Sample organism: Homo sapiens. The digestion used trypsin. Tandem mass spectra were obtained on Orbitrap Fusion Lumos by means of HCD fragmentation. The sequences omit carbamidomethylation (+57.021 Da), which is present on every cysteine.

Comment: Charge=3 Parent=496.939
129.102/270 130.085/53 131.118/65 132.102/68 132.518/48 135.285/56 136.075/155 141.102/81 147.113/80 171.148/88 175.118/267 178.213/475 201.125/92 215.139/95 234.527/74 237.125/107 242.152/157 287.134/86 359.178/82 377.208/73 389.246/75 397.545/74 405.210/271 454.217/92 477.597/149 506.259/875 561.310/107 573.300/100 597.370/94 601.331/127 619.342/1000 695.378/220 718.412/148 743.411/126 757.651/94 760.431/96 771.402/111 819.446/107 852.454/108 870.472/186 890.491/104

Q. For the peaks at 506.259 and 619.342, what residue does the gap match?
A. The gap amounts to 113.083; the matching residue is leucine or isoleucine (L/I) at residue mass 113.084.

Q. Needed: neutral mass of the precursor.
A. Result 1487.795 Da; calc: (m/z − 1.00728) × 3.

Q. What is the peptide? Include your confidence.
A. LQDK(gg)ATVLTTER
Est. probability: 99%

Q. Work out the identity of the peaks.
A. 175.118: y1 | 201.125: int. TV | 215.139: int. LT | 242.152: b2 | 287.134: y2-NH3 | 405.210: y3 | 506.259: y4 | 601.331: y5-H2O | 619.342: y5 | 718.412: y6 | 743.411: a6 | 771.402: b6 | 852.454: b7-H2O | 870.472: b7 | 890.491: y8

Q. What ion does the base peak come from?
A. m/z 619.342 represents y5, namely the last 5 residues (LTTER), charge 1+.